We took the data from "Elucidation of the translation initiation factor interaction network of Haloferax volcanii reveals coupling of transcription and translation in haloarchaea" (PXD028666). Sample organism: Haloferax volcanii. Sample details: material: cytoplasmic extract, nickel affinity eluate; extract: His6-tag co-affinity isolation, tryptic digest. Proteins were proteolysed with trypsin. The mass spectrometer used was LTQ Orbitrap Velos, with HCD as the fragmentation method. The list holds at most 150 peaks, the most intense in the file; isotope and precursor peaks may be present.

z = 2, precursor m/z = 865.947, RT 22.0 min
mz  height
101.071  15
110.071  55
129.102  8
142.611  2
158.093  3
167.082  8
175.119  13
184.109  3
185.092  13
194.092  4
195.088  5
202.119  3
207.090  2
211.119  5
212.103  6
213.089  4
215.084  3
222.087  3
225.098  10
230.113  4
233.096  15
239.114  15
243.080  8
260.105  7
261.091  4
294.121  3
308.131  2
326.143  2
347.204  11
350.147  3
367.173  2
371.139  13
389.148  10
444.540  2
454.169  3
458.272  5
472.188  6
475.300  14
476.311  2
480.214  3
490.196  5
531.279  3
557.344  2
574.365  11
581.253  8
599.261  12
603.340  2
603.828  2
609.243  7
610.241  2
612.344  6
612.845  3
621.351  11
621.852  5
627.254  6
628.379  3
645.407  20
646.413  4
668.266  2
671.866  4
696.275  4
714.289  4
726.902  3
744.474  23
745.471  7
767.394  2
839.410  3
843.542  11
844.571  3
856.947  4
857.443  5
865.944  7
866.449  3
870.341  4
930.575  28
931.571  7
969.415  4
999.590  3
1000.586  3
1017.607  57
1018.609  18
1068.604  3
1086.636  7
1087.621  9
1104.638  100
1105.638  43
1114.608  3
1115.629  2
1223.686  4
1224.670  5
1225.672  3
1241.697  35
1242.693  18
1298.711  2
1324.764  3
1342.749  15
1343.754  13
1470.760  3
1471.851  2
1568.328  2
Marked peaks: 175.119 is y1; 347.204 is y3; 475.300 is y4; 574.365 is y5; 645.407 is y6; 744.474 is y7; 843.542 is y8; 930.575 is y9; 1017.607 is y10; 1104.638 is y11; 1241.697 is y12; 621.351 is y12²⁺; 1342.749 is y13; 261.091 is b2; 389.148 is b3; 490.196 is b4; 627.254 is b5; 714.289 is b6; 158.093 is y1-NH3; 458.272 is y4-NH3; 557.344 is y5-NH3; 628.379 is y6-NH3; 999.590 is y10-H2O; 1086.636 is y11-H2O; 1087.621 is y11-NH3; 1223.686 is y12-H2O; 1224.670 is y12-NH3; 612.344 is y12-H2O²⁺; 726.902 is y14-H2O²⁺; 243.080 is b2-H2O; 371.139 is b3-H2O; 472.188 is b4-H2O; 609.243 is b5-H2O; 696.275 is b6-H2O; 870.341 is b8-H2O; 969.415 is b9-H2O; 233.096 is a2; 599.261 is a5; 856.947 is p-H2O²⁺; 865.944 is p²⁺; 202.119 is internal QT-CO; 207.090 is internal HS-H2O; 211.119 is internal TH-CO; 212.103 is internal QT-H2O; 225.098 is internal HS; 230.113 is internal QT; 239.114 is internal TH; 260.105 is internal MQ; 367.173 is internal QTH; 101.071 is immonium Q; 110.071 is immonium H; 610.241 is b5-H2O M+1; 612.845 is y12-H2O²⁺ M+1; 621.852 is y12²⁺ M+1; 646.413 is y6 M+1; 745.471 is y7 M+1; 857.443 is p-H2O²⁺ M+1; 866.449 is p²⁺ M+1; 931.571 is y9 M+1; 1000.586 is y10-H2O M+1; 1018.609 is y10 M+1; 1105.638 is y11 M+1; 1225.672 is y12-NH3 M+1; 1242.693 is y12 M+1; 1343.754 is y13 M+1
Best match: EMQTHSSSVVAVKATR
Confidence in the match: 0.99
Could also be: none in contention
Modified residues: none | Formula: C71H123N23O25S | Theoretical neutral mass: 1729.8781 Da | Bonds covered: 13 of 15 | Precursor neutral mass: 1729.879 Da | Residues whose order the peaks leave open: E1-M2, A14-T15